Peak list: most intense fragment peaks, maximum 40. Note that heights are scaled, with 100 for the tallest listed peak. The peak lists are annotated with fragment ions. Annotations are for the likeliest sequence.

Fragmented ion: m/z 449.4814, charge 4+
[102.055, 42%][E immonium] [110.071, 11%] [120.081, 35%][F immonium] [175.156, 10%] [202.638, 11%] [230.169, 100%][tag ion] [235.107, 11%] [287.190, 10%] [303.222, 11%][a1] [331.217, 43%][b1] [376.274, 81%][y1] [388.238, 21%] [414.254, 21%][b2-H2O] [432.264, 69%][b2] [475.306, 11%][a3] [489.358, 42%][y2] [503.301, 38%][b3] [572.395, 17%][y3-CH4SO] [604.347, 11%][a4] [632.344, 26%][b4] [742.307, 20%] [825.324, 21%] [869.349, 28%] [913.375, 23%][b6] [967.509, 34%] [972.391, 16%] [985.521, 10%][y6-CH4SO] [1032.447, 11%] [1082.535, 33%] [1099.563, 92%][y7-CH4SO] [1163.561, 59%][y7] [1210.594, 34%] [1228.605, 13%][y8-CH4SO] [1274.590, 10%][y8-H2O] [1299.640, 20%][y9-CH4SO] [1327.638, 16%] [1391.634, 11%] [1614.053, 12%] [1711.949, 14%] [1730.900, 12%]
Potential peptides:
1) (+229.16)-TTAENEFVM(+15.99)LK(+229.16) plus a calcium ion in place of two protons (+37.947 Da), site not determined (prob. 0.90)
From protein: Keratin, type II cytoskeletal 5 (KRT5, P13647)
Position in protein: 266-276
Species: Homo sapiens
Neutral mass: 1793.896 Da

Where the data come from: The sample originates from Nematostella vectensis. Sample details: material: decellularized mesoglea (extracellular matrix). The peptides come from proteins digested with trypsin. Instrument used: Q Exactive.